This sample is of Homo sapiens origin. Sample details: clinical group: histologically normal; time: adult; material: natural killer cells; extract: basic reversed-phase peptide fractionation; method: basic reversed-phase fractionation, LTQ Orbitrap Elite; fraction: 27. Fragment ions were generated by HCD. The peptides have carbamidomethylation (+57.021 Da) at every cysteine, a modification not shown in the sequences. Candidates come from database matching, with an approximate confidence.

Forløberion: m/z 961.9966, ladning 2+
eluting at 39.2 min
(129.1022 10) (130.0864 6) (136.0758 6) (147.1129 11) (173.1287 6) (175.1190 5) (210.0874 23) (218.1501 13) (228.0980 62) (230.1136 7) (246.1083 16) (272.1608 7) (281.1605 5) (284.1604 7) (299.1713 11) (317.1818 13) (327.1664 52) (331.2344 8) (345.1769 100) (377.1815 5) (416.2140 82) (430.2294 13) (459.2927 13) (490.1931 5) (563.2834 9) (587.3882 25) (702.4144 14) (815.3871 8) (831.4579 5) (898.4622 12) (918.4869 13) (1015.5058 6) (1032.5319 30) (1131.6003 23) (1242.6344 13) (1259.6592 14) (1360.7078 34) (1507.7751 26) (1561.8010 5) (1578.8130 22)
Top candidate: [Carbamyl]-TTVAFTQVNSEDKGALAK [99%]
Modifications: carbamylation on the N-terminus | Precursor mass error: +2.1 ppm | Bond coverage: 15 of 17 | Stretches of unproven order: T1-T2, G14-A15
Annotation: 129.10: y1-18; 130.09: y1-17; 147.11: y1; 218.15: y2; 228.10: b2-18; 230.11: internal-TQ; 246.11: b2; 272.16: internal-TVA; 317.18: a3; 327.17: b3-18; 331.23: y3; 345.18: b3; 377.18: internal-FTQ; 416.21: b4; 459.29: y5; 563.28: b5; 587.39: y6; 702.41: y7; 831.46: y8; 918.49: y9; 1015.51: y10-17; 1032.53: y10; 1131.60: y11; 1242.63: y12-17; 1259.66: y12; 1360.71: y13; 1507.78: y14; 1578.81: y15